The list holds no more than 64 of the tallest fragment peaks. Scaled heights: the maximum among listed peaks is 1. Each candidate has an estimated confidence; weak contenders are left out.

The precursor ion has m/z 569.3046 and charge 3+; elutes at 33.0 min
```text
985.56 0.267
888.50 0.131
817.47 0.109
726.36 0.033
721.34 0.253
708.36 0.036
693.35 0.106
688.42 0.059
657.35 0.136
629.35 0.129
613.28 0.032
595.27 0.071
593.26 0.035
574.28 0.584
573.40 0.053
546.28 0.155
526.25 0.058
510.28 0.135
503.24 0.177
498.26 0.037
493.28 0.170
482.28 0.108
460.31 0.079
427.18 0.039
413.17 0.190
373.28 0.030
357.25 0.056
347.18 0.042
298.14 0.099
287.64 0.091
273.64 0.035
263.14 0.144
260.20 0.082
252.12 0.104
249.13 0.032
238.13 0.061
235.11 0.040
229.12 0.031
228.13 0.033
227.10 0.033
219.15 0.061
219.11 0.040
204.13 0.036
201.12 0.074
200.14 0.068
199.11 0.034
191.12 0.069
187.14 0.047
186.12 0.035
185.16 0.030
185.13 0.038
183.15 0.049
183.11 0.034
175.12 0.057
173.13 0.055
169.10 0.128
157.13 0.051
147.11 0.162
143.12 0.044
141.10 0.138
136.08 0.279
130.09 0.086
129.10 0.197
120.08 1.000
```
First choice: M(+15.99)RAQAFPAEDISLLK (confidence 99%)
PTMs: oxidation on M1 | Theoretical neutral mass: 1704.8869 Da | Mass error: +3.0 ppm | Share of listed intensity explained: 75% | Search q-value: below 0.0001
Fragment ions: 120.08 imm F | 129.10 y1-H2O+ | 130.09 y1-NH3+ | 141.10 PA-CO internal | 147.11 y1+ | 169.10 PA internal | 173.13 IS-CO internal | 183.11 IS-H2O internal | 187.14 y3++ | 191.12 AF-CO internal | 201.12 IS internal | 219.11 AF internal | 229.12 DI internal | 252.12 b4++ | 260.20 y2+ | 287.64 b5++ | 298.14 PAE internal | 373.28 y3+ | 413.17 PAED internal | 460.31 y4+ | 493.28 y9++ | 503.24 b4+ | 510.28 b5-CH4SO+ | 526.25 PAEDI internal | 546.28 a5+ | 573.40 y5+ | 574.28 b5+ | 613.28 PAEDIS internal | 657.35 b6-CH4SO+ | 688.42 y6+ | 693.35 a6+ | 721.34 b6+ | 817.47 y7+ | 888.50 y8+ | 985.56 y9+

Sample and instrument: This one is from Aliivibrio salmonicida LFI1238. Cultures in minimal medium with 1% beta-chitin harvested at mid-exponential phase; supernatant, pellet and chitin-bound fractions; BugBuster lysis, TCA precipitation, short SDS-gel cleanup, in-gel trypsin digestion, C18 ZipTip; label-free LC-MS/MS on Q Exactive. Proteins were digested with trypsin. MS2 spectra: HCD, acquired on Q Exactive.